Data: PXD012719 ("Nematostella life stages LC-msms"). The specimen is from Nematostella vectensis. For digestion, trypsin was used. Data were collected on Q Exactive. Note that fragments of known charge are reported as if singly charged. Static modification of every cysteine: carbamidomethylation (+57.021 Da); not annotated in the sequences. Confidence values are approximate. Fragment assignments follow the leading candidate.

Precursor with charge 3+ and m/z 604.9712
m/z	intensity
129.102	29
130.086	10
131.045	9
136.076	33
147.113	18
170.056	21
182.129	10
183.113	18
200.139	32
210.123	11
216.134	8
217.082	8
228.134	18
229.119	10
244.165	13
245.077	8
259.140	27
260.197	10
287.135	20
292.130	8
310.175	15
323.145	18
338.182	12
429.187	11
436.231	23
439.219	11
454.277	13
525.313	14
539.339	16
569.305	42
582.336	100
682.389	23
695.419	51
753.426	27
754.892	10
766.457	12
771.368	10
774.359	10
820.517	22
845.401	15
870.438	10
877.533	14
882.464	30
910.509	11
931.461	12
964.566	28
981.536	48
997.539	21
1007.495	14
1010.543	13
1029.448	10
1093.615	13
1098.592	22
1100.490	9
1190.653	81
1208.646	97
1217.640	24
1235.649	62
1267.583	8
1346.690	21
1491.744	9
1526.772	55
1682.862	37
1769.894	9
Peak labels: y6 = 582.34, y13 = 1235.65, y15 = 1526.77, y7 = 695.42, y17 = 1682.86, immonium Y = 136.08, y1-H2O = 129.10, a3 = 259.14, y13-H2O = 1217.64, y12 = 1098.59, y14-NH3 = 1346.69, b2-H2O = 170.06, y11 = 997.54, b3 = 287.14, int(LGG) = 228.13, y1 = 147.11, int(GGHA) = 323.15, y5 = 525.31, y8 = 766.46, y10 = 910.51, int(YQH) = 429.19, y1-NH3 = 130.09, y2 = 260.20, b1 = 131.05, int(YQ) = 292.13
Leading candidate: (+43.01)-SGVYQHTSGSALGGHAIK (confidence 90%)
Mods: carbamylation on the N-terminus
Formula: C77H121N25O26
Theoretical neutral mass: 1811.8915 Da
Explained intensity: 46%
Cleavages seen: 12 of 17
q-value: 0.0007
Taxon: Nematostella vectensis
Observed mass: 1811.892 Da
Residues the ladder does not order: G2-V3, Y4-Q5, G9-S10, G14-A16